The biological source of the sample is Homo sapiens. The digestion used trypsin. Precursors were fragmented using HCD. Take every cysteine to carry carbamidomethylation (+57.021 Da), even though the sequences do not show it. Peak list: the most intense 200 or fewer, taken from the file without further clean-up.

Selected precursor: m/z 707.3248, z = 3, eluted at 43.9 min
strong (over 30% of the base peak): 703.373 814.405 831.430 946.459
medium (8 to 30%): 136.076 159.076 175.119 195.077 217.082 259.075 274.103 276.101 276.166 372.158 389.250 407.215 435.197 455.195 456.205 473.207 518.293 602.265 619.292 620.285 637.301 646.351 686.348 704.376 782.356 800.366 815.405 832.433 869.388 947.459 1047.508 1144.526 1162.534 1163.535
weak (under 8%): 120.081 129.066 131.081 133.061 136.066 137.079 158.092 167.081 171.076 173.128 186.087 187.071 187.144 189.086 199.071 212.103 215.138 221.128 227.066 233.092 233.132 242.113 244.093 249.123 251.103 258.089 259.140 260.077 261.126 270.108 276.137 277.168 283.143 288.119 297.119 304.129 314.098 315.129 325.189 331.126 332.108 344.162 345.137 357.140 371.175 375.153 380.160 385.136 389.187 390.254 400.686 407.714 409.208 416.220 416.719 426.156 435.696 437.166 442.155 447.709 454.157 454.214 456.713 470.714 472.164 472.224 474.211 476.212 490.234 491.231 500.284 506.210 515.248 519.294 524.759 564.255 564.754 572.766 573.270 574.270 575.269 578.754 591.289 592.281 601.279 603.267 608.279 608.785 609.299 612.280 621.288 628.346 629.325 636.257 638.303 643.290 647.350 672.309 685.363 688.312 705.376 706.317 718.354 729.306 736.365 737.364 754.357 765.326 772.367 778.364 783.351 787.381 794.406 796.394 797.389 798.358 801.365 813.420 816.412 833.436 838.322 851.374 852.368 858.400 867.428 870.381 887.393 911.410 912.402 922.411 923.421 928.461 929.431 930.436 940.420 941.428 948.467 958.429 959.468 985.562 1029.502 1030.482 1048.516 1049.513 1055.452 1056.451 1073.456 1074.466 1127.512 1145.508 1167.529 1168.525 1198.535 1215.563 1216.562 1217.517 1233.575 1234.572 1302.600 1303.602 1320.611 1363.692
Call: QM[Oxidation]LTFYSADTDQGQELTR
Chance of being right: 99%
Formula: C89H138N24O34S | Backbone bonds with an ion: 16 of 17 | Protein match: Uroplakin-1a (UPK1A, O00322) | Residues: 131-148 | Species: Homo sapiens | Order taken from the database: Q1-M2
Marked peaks: 120.081: F immonium, 131.081: internal SA-CO, 136.076: Y immonium, 137.079: Y immonium 13C, 158.092: y(1)-NH3, 159.076: internal SA, 175.119: y(1), 186.087: internal QG, 187.071: internal AD, 187.144: internal LT-CO, 189.086: internal DT-CO, 199.071: internal DT-H2O, 212.103: b(2)-CH4SO, 215.138: internal LT, 217.082: internal DT, 221.128: internal TF-CO, 233.092: internal YS-H2O, 233.132: internal M[Oxidation]L-CO, 244.093: internal DQ, 249.123: internal TF, 251.103: internal YS, 258.089: b(2)-H2O, 259.075: b(2)-NH3, 259.140: y(2)-NH3, 260.077: b(2)-NH3 13C, 261.126: internal M[Oxidation]L, 270.108: internal ADT-H2O, 274.103: internal SAD, 276.101: b(2), 276.166: y(2), 277.168: y(2) 13C, 288.119: internal ADT, 297.119: internal GQE-H2O, 314.098: internal DTD-H2O, 315.129: internal GQE, 325.189: b(3)-CH4SO, 332.108: internal DTD, 345.137: internal TDQ, 371.175: b(3)-H2O, 372.158: b(3)-NH3, 375.153: internal SADT, 389.187: b(3), 389.250: y(3), 390.254: y(3) 13C, 407.215: y(7)-H2O(2+), 407.714: y(7)-H2O(2+) 13C, 416.220: y(7)(2+), 416.719: y(7)(2+) 13C, 437.166: internal YSAD, 472.224: b(4)-H2O, 473.207: b(4)-NH3, 474.211: b(4)-NH3 13C, 490.234: b(4), 500.284: y(4)-H2O, 515.248: y(9)-H2O(2+), 518.293: y(4), 519.294: y(4) 13C, 572.766: y(10)-H2O(2+), 573.270: y(10)-H2O(2+) 13C, 608.279: y(11)-H2O(2+), 608.785: y(11)-H2O(2+) 13C, 619.292: b(5)-H2O, 628.346: y(5)-H2O, 629.325: y(5)-NH3, 637.301: b(5), 638.303: b(5) 13C, 646.351: y(5), 647.350: y(5) 13C, 685.363: y(6)-H2O, 686.348: y(6)-NH3, 703.373: y(6), 704.376: y(6) 13C, 705.376: y(6) 13C2, 736.365: b(6)-CH4SO, 737.364: b(6)-CH4SO 13C, 772.367: a(6), 782.356: b(6)-H2O, 800.366: b(6), 801.365: b(6) 13C, 813.420: y(7)-H2O, 814.405: y(7)-NH3, 815.405: y(7)-NH3 13C, 816.412: y(7)-NH3 13C2, 831.430: y(7), 832.433: y(7) 13C, 833.436: y(7) 13C2, 869.388: b(7)-H2O, 887.393: b(7), 929.431: y(8)-NH3, 930.436: a(8), 940.420: b(8)-H2O, 941.428: b(8)-H2O 13C, 946.459: y(8), 947.459: y(8) 13C, 948.467: y(8) 13C2, 958.429: b(8), 1029.502: y(9)-H2O, 1030.482: y(9)-NH3, 1047.508: y(9), 1048.516: y(9) 13C, 1049.513: y(9) 13C2, 1055.452: b(9)-H2O, 1056.451: b(9)-H2O 13C, 1073.456: b(9), 1074.466: b(9) 13C, 1144.526: y(10)-H2O, 1145.508: y(10)-NH3, 1162.534: y(10), 1163.535: y(10) 13C, 1215.563: y(11)-H2O, 1216.562: y(11)-H2O 13C, 1233.575: y(11), 1234.572: y(11) 13C, 1302.600: y(12)-H2O, 1303.602: y(12)-H2O 13C, 1320.611: y(12)